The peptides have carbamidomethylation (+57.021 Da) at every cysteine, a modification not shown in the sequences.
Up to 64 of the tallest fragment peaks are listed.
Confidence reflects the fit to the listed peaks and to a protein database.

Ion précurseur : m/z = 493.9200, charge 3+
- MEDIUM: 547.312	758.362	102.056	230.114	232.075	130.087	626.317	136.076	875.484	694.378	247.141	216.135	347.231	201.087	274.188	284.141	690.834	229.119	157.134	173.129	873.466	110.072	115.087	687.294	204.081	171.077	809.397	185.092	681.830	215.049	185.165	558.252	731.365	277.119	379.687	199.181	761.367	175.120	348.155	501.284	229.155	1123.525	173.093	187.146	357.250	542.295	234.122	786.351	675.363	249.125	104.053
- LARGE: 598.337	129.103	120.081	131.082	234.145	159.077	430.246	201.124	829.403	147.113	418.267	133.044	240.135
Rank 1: VEKGQEDFEAISK (confidence 0.99)
PTMs: none; Molecular formula: C64H102N16O24; Monoisotopic mass: 1478.7253 Da; Bonds covered: 11 of 12; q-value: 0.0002; Source protein: Sorting nexin-2 (NEMVEDRAFT_v1g134716, A7SW17); Protein positions: 329-341; Protein's organism: Nematostella vectensis; Order not shown by the fragments: G4-Q5
What each peak is:
immonium E: 102.056
immonium F: 120.081
y1-18: 129.103
y1-17: 130.087
y1: 147.113
a2: 201.124
y2-18: 216.135
b2: 229.119
y2: 234.145
y3: 347.231
int FEA: 348.155
y4: 418.267
b5: 542.295
y5: 547.312
b10-18(2+): 558.252
y11(2+): 626.317
y12-18(2+): 681.830
y12(2+): 690.834
y6: 694.378
y7: 809.397
y10: 1123.525
Likely interfering peptide: SAACPAPWK [z=2] - b2 159.077, b3 230.114, y3 430.246, y4 501.284, y5 598.337, y6 758.362, y7 829.403

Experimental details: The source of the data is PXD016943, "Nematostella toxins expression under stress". Taxonomy: Nematostella vectensis. Sample details: material: whole polyps (3 females pooled); strain: North Carolina population; treatment: control (20 °C, normal conditions). Proteolysis was carried out with trypsin. Fragmentation by HCD; spectra measured on Q Exactive.